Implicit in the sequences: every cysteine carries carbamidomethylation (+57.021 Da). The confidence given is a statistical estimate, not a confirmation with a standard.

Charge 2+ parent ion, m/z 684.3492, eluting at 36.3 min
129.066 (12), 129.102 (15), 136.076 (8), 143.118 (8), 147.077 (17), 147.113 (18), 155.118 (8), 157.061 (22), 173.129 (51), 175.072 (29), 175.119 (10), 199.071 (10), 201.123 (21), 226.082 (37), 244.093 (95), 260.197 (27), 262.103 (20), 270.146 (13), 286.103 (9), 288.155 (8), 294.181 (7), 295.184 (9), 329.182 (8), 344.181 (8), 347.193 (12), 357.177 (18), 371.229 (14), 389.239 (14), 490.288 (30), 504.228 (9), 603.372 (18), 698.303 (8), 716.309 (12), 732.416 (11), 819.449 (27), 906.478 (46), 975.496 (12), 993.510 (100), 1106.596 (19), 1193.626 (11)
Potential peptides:
#1 SSSLSSSELTELK, probability 99%
Elemental formula: C56H98N14O25
Calculated monoisotopic mass: 1366.6828 Da
Source protein: FAS-associated death domain protein (FADD, Q13158)
Position in protein: 12-24
Species: Homo sapiens
Neutral mass: 1366.684 Da
Residues whose order the peaks leave open: none
Explained peaks:
- y9, 993.510
- b3-H2O, 244.093
- SL-CO internal, 173.129
- y8, 906.478
- y4, 490.288
- b2, 175.072
- y7, 819.449
- y2, 260.197
- b2-H2O, 157.061
- SL internal, 201.123
- b3, 262.103
- y10, 1106.596
- b4-H2O, 357.177
- y5, 603.372
- y1, 147.113
- a2, 147.077
- y1-H2O, 129.102
- y3, 389.239
- y3-H2O, 371.229
- SSL-H2O internal, 270.146
- y9-H2O, 975.496
- y11, 1193.626
- y6, 732.416
- ELT internal, 344.181
- SSL internal, 288.155

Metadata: The sample under study is from Homo sapiens. Conditions of this sample: clinical group: histologically normal; time: adult; material: monocytes; extract: basic reversed-phase peptide fractionation; method: basic reversed-phase fractionation, LTQ Orbitrap Elite; fraction: 23. Spectra were acquired by HCD fragmentation.